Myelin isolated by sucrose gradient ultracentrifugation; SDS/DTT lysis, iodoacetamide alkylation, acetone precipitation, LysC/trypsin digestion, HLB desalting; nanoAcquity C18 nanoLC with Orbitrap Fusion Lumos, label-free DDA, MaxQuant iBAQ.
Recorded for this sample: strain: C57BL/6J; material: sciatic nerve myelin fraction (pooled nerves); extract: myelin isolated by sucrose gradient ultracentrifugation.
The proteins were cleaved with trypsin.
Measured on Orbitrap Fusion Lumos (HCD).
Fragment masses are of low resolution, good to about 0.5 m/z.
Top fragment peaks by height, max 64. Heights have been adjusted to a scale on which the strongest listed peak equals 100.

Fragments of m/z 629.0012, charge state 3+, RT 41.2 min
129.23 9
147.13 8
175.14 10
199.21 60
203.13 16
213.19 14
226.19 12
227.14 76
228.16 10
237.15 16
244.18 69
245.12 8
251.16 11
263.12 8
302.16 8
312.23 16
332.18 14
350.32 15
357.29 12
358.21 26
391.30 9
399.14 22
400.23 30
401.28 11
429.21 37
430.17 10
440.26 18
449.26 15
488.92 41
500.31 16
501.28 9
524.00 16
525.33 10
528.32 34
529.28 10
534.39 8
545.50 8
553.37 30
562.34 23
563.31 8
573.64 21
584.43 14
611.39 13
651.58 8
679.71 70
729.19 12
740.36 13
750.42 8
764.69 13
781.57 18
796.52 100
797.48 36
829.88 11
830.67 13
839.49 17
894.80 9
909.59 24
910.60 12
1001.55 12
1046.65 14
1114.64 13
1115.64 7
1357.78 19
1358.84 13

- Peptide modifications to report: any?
  No reportable modification.

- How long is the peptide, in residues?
  Peptide length = 17 residues.

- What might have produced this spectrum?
  PEMAVPDVHLPDVQLPK 99%

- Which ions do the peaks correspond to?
  * 129.23 = y1-H2O
* 147.13 = y1
* 199.21 = a2
* 226.19 = y2-H2O
* 227.14 = b2
* 244.18 = y2
* 350.32 = y6++
* 357.29 = y3
* 358.21 = b3
* 429.21 = b4
* 430.17 = b4 M+1
* 488.92 = b9++
* 500.31 = a5
* 524.00 = y9++
* 528.32 = b5
* 529.28 = b5 M+1
* 545.50 = b10++
* 573.64 = y10++
* 584.43 = y5
* 651.58 = b12++
* 679.71 = y12++
* 729.19 = y13++
* 740.36 = b7
* 764.69 = y14++
* 796.52 = y7
* 797.48 = y7 M+1
* 829.88 = y15++
* 839.49 = b8
* 894.80 = y16++
* 909.59 = y8
* 910.60 = y8 M+1
* 1046.65 = y9
* 1357.78 = y12
* 1358.84 = y12 M+1

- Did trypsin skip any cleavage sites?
  None were missed.

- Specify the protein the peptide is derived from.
  Periaxin (Prx, O55103), residues 514 to 530.